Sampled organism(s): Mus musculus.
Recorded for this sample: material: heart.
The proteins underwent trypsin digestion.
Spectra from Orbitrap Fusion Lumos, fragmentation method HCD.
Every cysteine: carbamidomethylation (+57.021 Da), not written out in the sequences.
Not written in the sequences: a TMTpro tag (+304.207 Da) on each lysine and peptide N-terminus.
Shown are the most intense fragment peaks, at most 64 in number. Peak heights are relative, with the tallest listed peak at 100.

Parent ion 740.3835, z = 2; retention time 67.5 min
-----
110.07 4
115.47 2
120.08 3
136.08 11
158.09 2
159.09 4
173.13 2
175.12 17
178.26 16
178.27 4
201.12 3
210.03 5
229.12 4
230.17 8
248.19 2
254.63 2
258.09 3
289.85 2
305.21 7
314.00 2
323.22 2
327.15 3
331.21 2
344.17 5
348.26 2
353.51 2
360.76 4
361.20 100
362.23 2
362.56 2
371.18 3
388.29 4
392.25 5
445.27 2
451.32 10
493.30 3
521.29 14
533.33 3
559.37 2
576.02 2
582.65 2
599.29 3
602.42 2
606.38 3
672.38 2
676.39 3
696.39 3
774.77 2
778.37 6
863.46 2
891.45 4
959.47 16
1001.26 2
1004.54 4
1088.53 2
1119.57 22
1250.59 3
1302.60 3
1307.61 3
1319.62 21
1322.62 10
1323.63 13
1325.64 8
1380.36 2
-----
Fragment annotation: 175.12 [y1 +R], 361.20 [y2 +W], 959.47 [y7], 392.25 [b1 +S], 521.29 [b2 +E], 778.37 [b4 +PC], 891.45 [b5 +L], 1004.54 [b6 +L], 1119.57 [b7 +D], 158.09 [y1-NH3], 344.17 [y2-NH3], 493.30 [a2], 863.46 [a5], 201.12 [LD-CO internal], 229.12 [LD internal], 258.09 [PC internal], 371.18 [PCL internal], 599.29 [PCLLD internal], 159.09 [imm(W)], 305.21 [cleaved tag]
Peptide matches:
1) SEPCLLDWR: 0.99
Modifications: only the fixed ones | Explained intensity: 55% | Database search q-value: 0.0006 | Protein match: Leukemia inhibitory factor receptor (Lifr, P42703) | Protein positions: 662-670 | Species: Mus musculus | Order not fixed by the main ion series: P3-C4